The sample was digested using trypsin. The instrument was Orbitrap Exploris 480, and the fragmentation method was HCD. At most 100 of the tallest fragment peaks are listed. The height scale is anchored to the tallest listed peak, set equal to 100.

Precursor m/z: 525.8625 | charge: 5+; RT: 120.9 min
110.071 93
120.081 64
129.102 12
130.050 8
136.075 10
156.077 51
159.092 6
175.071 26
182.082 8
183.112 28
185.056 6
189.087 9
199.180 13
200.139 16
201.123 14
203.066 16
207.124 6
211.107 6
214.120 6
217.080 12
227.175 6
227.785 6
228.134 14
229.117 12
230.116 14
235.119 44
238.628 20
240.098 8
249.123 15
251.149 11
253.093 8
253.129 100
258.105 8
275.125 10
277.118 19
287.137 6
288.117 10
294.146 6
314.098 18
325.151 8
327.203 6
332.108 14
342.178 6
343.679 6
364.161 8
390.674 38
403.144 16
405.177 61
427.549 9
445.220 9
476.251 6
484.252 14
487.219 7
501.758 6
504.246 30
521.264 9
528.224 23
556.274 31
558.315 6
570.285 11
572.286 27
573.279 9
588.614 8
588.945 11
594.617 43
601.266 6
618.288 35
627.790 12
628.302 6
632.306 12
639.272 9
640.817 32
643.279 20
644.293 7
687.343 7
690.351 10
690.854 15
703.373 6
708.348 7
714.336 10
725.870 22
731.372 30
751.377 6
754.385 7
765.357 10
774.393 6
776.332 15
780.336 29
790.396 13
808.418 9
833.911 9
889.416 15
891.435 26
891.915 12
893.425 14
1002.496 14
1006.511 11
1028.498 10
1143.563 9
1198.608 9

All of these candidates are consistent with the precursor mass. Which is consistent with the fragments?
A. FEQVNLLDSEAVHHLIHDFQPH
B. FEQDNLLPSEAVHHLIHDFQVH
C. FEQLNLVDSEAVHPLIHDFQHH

FEQVNLLDSEAVHHLIHDFQPH (A). The counts of b and y ions that match are 24 for A, 3 for B and 16 for C.

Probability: 0.99
Fragment matches: imm(H) 110.071, imm(F) 120.081, y1 156.077, int(DS-CO) 175.071, int(DS-H2O) 185.056, int(SE-CO) 189.087, int(LL-CO) 199.180, int(QV-CO) 200.139, int(LD-CO) 201.123, int(DS) 203.066, int(VN) 214.120, int(SE) 217.080, int(LL) 227.175, int(QV) 228.134, int(LD) 229.117, y2-H2O 235.119, a2 249.123, int(HL) 251.149, int(HD) 253.093, y2 253.129, int(HH) 275.125, b2 277.118, int(SEA) 288.117, int(DSE-H2O) 314.098, int(VNL) 327.203, int(DSE) 332.108, int(QVN) 342.178, y3-NH3 364.161, y6^2 390.674, int(DSEA) 403.144, b3 405.177, y10^3 427.549, a4 476.251, y12^3 484.252, b4-NH3 487.219, b4 504.246, y14^3 556.274, y9^2 572.286, y15^3 594.617, b5-NH3 601.266, b5 618.288, y16^3 632.306, y10^2 640.817, y5 643.279, y11^2 690.351, y11^2+i 690.854, a6 703.373, y12^2 725.870, b6 731.372, y6 780.336, y13^2 790.396, y14^2 833.911, y7 893.425, y8 1006.511, b9-H2O 1028.498, y9 1143.563